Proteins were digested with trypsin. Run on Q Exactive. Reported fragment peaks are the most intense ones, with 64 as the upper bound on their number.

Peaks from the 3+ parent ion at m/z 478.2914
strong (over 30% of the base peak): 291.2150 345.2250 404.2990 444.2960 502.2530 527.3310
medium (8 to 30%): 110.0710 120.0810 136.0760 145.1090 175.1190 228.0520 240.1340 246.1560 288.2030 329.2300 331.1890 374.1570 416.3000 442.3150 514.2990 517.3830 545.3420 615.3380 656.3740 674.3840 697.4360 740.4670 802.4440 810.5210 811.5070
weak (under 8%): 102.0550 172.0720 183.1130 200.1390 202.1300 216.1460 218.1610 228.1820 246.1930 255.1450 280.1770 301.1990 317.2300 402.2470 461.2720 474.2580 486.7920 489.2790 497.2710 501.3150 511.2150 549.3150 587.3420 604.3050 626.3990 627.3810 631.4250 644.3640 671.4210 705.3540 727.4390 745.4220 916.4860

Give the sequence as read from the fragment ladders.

The neutral mass calculated from the precursor m/z 478.2914 and charge 3+ is 1431.852 Da.

y ions, from the C-terminus, starting at water plus a proton (19.018):
y1 291.2150: +272.1972 = K(+144.10)
y2 404.2990: +113.0840 = L/I
y3 517.3830: +113.0840 = L/I
y4 631.4250: +114.0420 = N
Remainder from the last y ion to MH+: 801.43 = an unresolved gap

b series, read from the N-terminus, beginning at a proton (1.007):
b1 246.1560: +245.1487 = T with the terminal +144.10
b2 345.2250: +99.0690 = V
b3 444.2960: +99.0710 = V
b4 545.3420: +101.0460 = T
b5 674.3840: +129.0420 = E
b6 745.4220: +71.0380 = A
b7 802.4440: +57.0220 = G
b8 916.4860: +114.0420 = N
What remains between the final b ion and the whole peptide (MH+, less water)? 498.36 = an unresolved gap

The sequence assigned to this spectrum is [iTRAQ4plex]-TVVTEAGNLLK[iTRAQ4plex], and its computed mass is 1431.854 Da. Note that the steps do not separate L from I.

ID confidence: firm
Fragment matches: 102.0550 (immonium E), 145.1090 (whole tag), 172.0720 (GN internal), 218.1610 (a1), 246.1560 (b1), 291.2150 (y1), 317.2300 (a2), 345.2250 (b2), 404.2990 (y2), 416.3000 (a3), 444.2960 (b3), 517.3830 (y3), 527.3310 (b4-H2O), 545.3420 (b4), 631.4250 (y4), 656.3740 (b5-H2O), 671.4210 (y5-NH3), 674.3840 (b5), 745.4220 (b6), 802.4440 (b7), 916.4860 (b8)